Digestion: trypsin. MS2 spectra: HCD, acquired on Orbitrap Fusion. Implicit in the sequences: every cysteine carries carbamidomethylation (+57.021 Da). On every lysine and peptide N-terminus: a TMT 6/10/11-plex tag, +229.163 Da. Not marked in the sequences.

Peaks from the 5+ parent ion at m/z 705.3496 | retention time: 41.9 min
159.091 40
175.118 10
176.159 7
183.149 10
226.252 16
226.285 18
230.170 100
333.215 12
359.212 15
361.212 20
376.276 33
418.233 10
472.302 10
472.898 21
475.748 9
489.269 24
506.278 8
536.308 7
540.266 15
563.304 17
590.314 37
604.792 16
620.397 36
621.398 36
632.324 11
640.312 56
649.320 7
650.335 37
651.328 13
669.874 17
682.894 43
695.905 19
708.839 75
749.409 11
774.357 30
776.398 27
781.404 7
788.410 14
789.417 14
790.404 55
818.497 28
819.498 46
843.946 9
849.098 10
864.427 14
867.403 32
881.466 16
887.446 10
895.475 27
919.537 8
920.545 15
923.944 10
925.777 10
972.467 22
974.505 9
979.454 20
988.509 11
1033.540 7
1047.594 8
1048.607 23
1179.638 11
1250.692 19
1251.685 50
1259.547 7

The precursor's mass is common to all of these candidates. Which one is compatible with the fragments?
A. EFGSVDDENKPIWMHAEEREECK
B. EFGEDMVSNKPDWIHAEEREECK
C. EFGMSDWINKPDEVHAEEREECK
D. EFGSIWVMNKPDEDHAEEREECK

Option A, EFGSVDDENKPIWMHAEEREECK. In terms of matched b and y ions, the counts are 22 for A, 11 for B, 11 for C and 12 for D.

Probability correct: 99%
Peak identities: 230.170 [cleaved tag]; 708.839 [y9++]; 640.312 [y8++]; 790.404 [b10++]; 159.091 [Imm-W]; 650.335 [b4+]; 376.276 [y1+]; 867.403 [y11++]; 774.357 [y10++]; 895.475 [b12++]; 972.467 [y13++]; 472.898 [y9+++]; 979.454 [b7+]; 563.304 [b3+]; 604.792 [y7++]; 359.212 [b1+]; 540.266 [y6++]; 864.427 [b6+]; 749.409 [b5+]; 988.509 [b13++]; 632.324 [b4-H2O+]; 923.944 [y12++]; 475.748 [y5++]; 506.278 [b2+]; 781.404 [b10-H2O++]; 536.308 [y2+]